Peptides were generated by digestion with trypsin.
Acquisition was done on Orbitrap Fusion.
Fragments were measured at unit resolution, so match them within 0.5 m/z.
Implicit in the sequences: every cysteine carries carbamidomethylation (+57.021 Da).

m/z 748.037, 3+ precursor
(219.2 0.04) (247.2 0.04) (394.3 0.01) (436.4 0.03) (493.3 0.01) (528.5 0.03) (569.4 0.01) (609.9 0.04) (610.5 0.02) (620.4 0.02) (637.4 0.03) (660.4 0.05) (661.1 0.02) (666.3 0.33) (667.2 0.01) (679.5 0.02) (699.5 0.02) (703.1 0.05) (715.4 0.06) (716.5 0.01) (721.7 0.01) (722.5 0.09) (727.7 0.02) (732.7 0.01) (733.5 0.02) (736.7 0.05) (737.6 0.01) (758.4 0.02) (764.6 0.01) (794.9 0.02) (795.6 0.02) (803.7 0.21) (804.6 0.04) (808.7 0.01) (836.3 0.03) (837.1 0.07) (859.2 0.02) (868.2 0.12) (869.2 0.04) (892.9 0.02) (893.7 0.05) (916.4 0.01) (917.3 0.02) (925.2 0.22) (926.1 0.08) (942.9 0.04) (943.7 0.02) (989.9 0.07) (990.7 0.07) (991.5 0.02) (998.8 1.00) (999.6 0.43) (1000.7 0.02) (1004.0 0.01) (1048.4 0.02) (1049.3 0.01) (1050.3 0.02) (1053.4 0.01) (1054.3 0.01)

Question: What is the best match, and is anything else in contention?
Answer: FVFNENSWYALRPSGTEPK, 0.99

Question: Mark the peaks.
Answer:
y7: 715.4
y8(2+): 436.4
y10(2+): 528.5
y11(2+): 609.9
y12(2+): 703.1
y14(2+): 803.7
y15(2+): 868.2
y16(2+): 925.2
y17(2+): 998.8
y17(3+): 666.3
b2: 247.2
b5: 637.4
b6-18: 733.5
a2: 219.2
y7 iso1: 716.5

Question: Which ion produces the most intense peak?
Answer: The ion y17(2+) gives the peak at m/z 998.8; it corresponds to the last 17 residues (FNENSWYALRPSGTEPK), charge 2+.

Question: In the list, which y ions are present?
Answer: y7, y8, y10, y11, y12, y14, y15, y16 and y17.

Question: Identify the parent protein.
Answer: Phosphoglucomutase (B2M23_05965, A0AAC9W2L6), residues 517 to 535 (other genes whose proteins hold it: 1).